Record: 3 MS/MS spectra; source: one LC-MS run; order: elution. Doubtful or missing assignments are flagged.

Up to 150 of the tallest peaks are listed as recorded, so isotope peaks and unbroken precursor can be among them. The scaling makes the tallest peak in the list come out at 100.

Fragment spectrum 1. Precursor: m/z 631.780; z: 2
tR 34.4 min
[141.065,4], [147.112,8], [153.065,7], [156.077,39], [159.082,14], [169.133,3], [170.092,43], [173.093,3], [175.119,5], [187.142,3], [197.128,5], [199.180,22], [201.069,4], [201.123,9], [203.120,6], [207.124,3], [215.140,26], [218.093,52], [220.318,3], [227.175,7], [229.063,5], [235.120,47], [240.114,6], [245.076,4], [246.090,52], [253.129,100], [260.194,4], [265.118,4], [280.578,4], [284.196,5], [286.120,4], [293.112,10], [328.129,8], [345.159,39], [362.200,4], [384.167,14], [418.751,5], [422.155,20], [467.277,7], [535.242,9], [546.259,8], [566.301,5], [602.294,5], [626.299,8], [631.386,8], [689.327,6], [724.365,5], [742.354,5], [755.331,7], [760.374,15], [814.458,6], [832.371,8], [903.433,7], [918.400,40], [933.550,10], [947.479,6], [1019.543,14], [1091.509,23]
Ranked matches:
#1 NMVYEEIMPH | 0.99
Modifications: none; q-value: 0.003
Fragment assignments:
| m/z | ion |
|---|---|
| 253.129 | y(2) |
| 218.093 | a(2) |
| 246.090 | b(2) |
| 235.120 | y(2)-H2O |
| 918.400 | y(7) |
| 156.077 | y(1) |
| 345.159 | b(3) |
| 422.155 | YEE internal |
| 384.167 | y(3) |
| 293.112 | YE internal |
| 535.242 | YEEI internal |
| 328.129 | b(3)-NH3 |
| 626.299 | y(5) |
| 755.331 | y(6) |
| 229.063 | b(2)-NH3 |
| 265.118 | YE-CO internal |

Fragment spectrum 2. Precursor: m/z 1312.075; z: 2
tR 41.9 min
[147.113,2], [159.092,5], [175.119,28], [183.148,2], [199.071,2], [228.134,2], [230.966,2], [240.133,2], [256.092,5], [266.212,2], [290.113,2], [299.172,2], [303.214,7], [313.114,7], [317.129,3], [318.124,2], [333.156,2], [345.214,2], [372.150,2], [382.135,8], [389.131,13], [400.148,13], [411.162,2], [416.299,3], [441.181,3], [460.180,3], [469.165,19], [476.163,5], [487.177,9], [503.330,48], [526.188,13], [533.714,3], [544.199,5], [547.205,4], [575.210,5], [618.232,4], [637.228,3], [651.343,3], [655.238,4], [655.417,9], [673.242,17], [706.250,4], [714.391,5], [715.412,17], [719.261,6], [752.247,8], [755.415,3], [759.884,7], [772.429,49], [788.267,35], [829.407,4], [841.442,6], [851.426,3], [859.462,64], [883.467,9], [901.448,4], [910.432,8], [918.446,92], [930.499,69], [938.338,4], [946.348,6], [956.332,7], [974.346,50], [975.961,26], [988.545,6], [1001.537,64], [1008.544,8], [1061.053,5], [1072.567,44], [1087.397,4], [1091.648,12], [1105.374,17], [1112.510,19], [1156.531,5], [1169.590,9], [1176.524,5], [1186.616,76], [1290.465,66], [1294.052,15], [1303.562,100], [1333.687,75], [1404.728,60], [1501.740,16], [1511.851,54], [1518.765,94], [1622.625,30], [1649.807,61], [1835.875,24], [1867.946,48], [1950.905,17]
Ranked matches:
#1 TN[-17.0265]GGSSGEDWMNAFNAAASGPDSLKR | 0.70
Fragment assignments:
| m/z | ion |
|---|---|
| 1303.562 | p-NH3(2+) |
| 1518.765 | y(15) |
| 918.446 | y(17)(2+) |
| 1186.616 | y(12) |
| 1333.687 | y(13) |
| 930.499 | y(9) |
| 1290.465 | b(13) |
| 859.462 | y(8) |
| 1001.537 | y(10) |
| 1649.807 | y(16) |
| 1404.728 | y(14) |
| 974.346 | b(10) |
| 772.429 | y(7) |
| 503.330 | y(4) |
| 1072.567 | y(11) |
| 788.267 | b(9) |
| 1622.625 | b(16) |
| 175.119 | y(1) |
| 975.961 | y(18)(2+) |
| 1835.875 | y(17) |
| 1112.510 | y(21)(2+) |
| 469.165 | b(6)-H2O |
| 1950.905 | y(18) |
| 715.412 | y(6) |
| 673.242 | b(8) |
| 1501.740 | y(15)-NH3 |
| 400.148 | b(5) |
| 389.131 | SGED internal |
| 526.188 | b(7)-H2O |
| 1169.590 | y(12)-NH3 |
| 487.177 | b(6) |
| 382.135 | b(5)-H2O |
| 956.332 | b(10)-H2O |
| 759.884 | y(15)(2+) |
| 313.114 | b(4) |
| 303.214 | y(2) |
| 841.442 | y(8)-H2O |
| 946.348 | a(10) |
| 256.092 | b(3) |
| 159.092 | imm. W |
| 544.199 | b(7) |
| 655.238 | b(8)-H2O |
| 317.129 | MNA internal |
| 416.299 | y(3) |
| 333.156 | NAF internal |
| 199.071 | b(2) |
| 372.150 | a(5) |

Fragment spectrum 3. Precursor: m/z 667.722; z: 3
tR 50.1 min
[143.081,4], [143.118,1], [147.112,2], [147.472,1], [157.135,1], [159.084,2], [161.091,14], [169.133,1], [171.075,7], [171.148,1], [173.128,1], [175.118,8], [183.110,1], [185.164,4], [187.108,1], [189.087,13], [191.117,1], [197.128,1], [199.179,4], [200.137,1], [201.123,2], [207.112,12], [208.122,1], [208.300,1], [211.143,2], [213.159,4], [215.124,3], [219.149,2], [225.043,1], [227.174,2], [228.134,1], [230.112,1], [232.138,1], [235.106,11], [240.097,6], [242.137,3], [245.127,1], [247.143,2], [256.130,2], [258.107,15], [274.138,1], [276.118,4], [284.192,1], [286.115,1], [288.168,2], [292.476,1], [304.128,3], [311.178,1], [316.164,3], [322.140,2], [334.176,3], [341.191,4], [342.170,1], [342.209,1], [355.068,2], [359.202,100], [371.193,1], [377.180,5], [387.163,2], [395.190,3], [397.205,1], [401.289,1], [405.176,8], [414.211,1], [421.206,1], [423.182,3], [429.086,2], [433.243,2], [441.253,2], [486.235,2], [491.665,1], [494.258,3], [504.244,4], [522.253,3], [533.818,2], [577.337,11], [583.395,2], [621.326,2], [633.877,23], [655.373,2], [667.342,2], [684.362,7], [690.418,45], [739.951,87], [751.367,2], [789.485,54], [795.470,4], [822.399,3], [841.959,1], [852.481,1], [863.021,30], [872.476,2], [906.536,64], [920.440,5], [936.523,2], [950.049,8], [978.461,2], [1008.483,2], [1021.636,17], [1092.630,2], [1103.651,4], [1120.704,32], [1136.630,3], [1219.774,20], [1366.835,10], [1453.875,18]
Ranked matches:
#1 TSSFVVLISLLRPLDPSR picked at isotope +1 | 0.99
Modifications: none; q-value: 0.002
Fragment assignments:
| m/z | ion |
|---|---|
| 359.202 | y(3) |
| 739.951 | y(13)(2+) |
| 906.536 | y(16)(2+) |
| 789.485 | y(14)(2+) |
| 690.418 | y(12)(2+) |
| 863.021 | y(15)(2+) |
| 633.877 | y(11)(2+) |
| 258.107 | b(3)-H2O |
| 161.091 | a(2) |
| 189.087 | b(2) |
| 207.112 | SF-CO internal |
| 577.337 | y(10)(2+) |
| 235.106 | SF internal |
| 175.118 | y(1) |
| 405.176 | b(4)-H2O |
| 950.049 | y(17)(2+) |
| 684.362 | y(6) |
| 171.075 | b(2)-H2O |
| 276.118 | b(3) |
| 213.159 | VL internal |
| 504.244 | b(5)-H2O |
| 341.191 | y(3)-H2O |
| 185.164 | VL-CO internal |
| 199.179 | LI-CO internal |
| 395.190 | a(4) |
| 304.128 | SSF-H2O internal |
| 1136.630 | y(10)-NH3 |
| 494.258 | a(5) |
| 522.253 | b(5) |
| 334.176 | y(6)-NH3(2+) |
| 423.182 | b(4) |
| 433.243 | SFVV internal |
| 936.523 | y(8)-NH3 |
| 227.174 | LI internal |
| 533.818 | y(9)(2+) |
| 621.326 | b(6) |
| 201.123 | IS internal |
| 211.143 | PL internal |
| 247.143 | FV internal |
| 322.140 | SSF internal |
| 219.149 | FV-CO internal |
| 421.206 | SSFV internal |
| 245.127 | y(2)-NH3 |
| 173.128 | IS-CO internal |
| 183.110 | IS-H2O internal |

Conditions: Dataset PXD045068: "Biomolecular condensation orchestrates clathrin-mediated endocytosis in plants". Biological source: Arabidopsis thaliana. The study asks how the disordered TPLATE complex subunits AtEH1 and AtEH2 drive biomolecular condensation during clathrin-mediated endocytosis in plants. Proximity labelling with AtEH1 fused to TurboID in Arabidopsis cell suspension cultures identified proximal proteins, compared against a large set of TurboID experiments with unrelated baits. Sample details: strain: PSB-D; material: cell suspension culture. Protein digestion was performed with trypsin. Source instrument: Q Exactive.